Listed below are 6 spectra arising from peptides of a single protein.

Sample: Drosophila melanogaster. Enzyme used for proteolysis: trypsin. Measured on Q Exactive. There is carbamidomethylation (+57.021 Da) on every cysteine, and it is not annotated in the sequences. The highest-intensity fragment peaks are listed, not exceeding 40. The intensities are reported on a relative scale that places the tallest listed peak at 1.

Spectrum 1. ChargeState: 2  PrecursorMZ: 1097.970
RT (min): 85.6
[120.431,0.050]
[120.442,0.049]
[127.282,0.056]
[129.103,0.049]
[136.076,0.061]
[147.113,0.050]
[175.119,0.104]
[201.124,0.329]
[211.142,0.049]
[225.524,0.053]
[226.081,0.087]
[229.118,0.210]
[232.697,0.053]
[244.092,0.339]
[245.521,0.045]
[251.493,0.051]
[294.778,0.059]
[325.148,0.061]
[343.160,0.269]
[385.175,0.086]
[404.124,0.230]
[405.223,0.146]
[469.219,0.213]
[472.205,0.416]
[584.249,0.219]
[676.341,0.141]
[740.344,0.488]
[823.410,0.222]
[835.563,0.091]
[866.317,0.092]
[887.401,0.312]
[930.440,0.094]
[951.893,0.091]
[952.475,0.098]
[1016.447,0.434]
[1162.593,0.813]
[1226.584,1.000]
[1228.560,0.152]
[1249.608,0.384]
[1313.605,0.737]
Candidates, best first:
- DLNECSYSPIEFGVDFM[Oxidation]R [firm]
Peak labels: 136.08 is imm Y, 175.12 is y(1), 201.12 is a(2), 211.14 is internal PI, 226.08 is internal NE-H2O, 229.12 is b(2), 244.09 is internal NE, 325.15 is b(3)-H2O, 343.16 is b(3), 404.12 is internal NEC, 405.22 is y(3)-CH4SO, 469.22 is y(3), 472.21 is b(4), 584.25 is y(4), 676.34 is y(6)-CH4SO, 740.34 is y(6), 823.41 is y(7)-CH4SO, 887.40 is y(7), 1016.45 is y(8), 1162.59 is y(10)-CH4SO, 1226.58 is y(10), 1313.61 is y(11)

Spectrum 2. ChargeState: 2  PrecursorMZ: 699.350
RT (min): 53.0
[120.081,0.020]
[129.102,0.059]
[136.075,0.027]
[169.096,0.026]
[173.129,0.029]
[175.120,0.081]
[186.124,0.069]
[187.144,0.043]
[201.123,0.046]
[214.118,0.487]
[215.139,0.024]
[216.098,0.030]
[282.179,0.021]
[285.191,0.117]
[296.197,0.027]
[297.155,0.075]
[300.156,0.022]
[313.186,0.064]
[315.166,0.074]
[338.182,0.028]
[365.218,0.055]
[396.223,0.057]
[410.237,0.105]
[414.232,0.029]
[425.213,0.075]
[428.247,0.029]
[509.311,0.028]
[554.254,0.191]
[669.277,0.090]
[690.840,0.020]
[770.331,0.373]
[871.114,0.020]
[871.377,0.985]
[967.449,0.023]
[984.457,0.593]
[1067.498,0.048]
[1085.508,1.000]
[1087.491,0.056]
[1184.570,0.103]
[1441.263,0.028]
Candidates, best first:
- GGVVTLTTDESYR [firm]
Peak labels: 136.08 is imm Y, 173.13 is internal VT-CO, 175.12 is y(1), 186.12 is a(3), 187.14 is internal TL-CO, 201.12 is internal VT, 214.12 is b(3), 215.14 is internal TL, 285.19 is a(4), 313.19 is b(4), 338.18 is y(2), 396.22 is b(5)-H2O, 414.23 is b(5), 425.21 is y(3), 509.31 is b(6)-H2O, 554.25 is y(4), 669.28 is y(5), 690.84 is parent-NH3 2+, 770.33 is y(6), 871.38 is y(7), 984.46 is y(8), 1067.50 is y(9)-H2O, 1085.51 is y(9), 1184.57 is y(10)

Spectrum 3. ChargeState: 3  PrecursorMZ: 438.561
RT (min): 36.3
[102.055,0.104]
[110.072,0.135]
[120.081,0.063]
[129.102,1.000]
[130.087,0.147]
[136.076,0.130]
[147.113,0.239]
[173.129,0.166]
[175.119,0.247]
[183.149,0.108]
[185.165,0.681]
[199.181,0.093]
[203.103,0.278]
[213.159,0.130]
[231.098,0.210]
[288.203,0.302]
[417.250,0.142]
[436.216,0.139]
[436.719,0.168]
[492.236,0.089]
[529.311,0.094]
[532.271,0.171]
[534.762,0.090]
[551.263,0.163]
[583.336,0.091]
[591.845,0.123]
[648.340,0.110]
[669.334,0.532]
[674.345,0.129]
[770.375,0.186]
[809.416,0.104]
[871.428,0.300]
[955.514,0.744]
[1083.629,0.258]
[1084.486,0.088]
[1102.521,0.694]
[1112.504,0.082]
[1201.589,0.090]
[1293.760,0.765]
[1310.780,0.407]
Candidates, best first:
- LVTETTHDELR [firm]
Peak labels: 102.06 is imm E, 110.07 is imm H, 175.12 is y(1), 185.17 is a(2), 213.16 is b(2), 288.20 is y(2), 417.25 is y(3), 436.22 is y(7) 2+, 532.27 is y(4), 551.26 is y(9) 2+, 669.33 is y(5), 770.38 is y(6), 871.43 is y(7), 1084.49 is y(9)-NH3

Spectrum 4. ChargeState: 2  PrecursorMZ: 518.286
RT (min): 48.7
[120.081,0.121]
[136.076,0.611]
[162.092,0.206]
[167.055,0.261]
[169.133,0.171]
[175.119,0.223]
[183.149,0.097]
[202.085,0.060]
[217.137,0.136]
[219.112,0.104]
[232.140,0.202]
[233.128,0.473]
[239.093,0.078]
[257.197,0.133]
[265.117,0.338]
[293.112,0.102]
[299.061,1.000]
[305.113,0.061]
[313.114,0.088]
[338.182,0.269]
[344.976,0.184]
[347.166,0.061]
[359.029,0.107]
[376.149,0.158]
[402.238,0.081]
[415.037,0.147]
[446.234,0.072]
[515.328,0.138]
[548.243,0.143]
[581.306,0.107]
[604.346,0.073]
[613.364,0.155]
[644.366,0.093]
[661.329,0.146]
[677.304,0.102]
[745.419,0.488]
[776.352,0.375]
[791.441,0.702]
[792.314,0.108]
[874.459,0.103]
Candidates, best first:
- LMPIKDYR [firm]
Peak labels: 136.08 is imm Y, 175.12 is y(1), 217.14 is a(2), 338.18 is y(2), 581.31 is y(4), 791.44 is y(6)

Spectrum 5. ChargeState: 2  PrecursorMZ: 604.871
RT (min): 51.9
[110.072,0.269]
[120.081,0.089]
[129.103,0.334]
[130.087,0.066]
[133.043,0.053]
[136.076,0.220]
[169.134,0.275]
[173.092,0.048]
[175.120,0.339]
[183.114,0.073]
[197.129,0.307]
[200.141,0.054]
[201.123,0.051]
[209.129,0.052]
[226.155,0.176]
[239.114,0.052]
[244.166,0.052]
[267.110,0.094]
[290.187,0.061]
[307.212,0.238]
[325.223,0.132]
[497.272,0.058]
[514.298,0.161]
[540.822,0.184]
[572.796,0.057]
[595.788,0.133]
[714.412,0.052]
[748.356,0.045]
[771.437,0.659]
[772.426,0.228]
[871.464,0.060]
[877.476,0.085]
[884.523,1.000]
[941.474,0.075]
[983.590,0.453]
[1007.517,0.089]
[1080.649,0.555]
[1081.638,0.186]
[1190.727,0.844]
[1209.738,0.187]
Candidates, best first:
- KPVIGTVPLER [firm]
Peak labels: 169.13 is internal PV-CO, 175.12 is y(1), 183.11 is internal TV-H2O, 197.13 is internal PV, 201.12 is internal TV, 209.13 is b(2)-NH3, 226.16 is b(2), 307.21 is b(3)-H2O, 325.22 is b(3), 497.27 is y(4)-NH3, 514.30 is y(4), 540.82 is y(10) 2+, 714.41 is y(6), 771.44 is y(7), 884.52 is y(8), 983.59 is y(9), 1080.65 is y(10)

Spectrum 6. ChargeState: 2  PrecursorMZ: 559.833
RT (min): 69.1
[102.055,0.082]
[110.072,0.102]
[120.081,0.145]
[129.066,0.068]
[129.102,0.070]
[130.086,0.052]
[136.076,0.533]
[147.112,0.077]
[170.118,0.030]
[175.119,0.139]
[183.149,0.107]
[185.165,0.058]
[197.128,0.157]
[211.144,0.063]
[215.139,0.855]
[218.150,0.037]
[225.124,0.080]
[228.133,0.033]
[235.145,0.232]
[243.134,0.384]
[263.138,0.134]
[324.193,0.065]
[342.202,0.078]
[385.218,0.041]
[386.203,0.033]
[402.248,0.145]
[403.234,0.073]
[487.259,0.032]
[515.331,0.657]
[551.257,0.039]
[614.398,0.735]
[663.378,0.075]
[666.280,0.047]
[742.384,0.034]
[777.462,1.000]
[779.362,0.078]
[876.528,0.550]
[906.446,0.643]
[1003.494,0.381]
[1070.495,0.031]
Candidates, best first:
- EIVYVINLR [firm]
Peak labels: 102.06 is a(1), 136.08 is imm Y, 175.12 is y(1), 215.14 is a(2), 225.12 is b(2)-H2O, 228.13 is internal IN, 235.15 is internal VY-CO, 243.13 is b(2), 263.14 is internal VY, 324.19 is b(3)-H2O, 342.20 is b(3), 385.22 is y(3)-NH3, 402.25 is y(3), 487.26 is b(4)-H2O, 515.33 is y(4), 614.40 is y(5), 777.46 is y(6), 876.53 is y(7)

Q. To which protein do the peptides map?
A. AT14039p (Pykl4, Q9VVH0).

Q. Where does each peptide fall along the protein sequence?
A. LVTETTHDELR (81-91), GGVVTLTTDESYR (164-176), EIVYVINLR (182-190), KPVIGTVPLER (350-360), LMPIKDYR (397-404), DLNECSYSPIEFGVDFMR (501-518).

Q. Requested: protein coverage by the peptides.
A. Covered: 70 of 571 residues = 12%.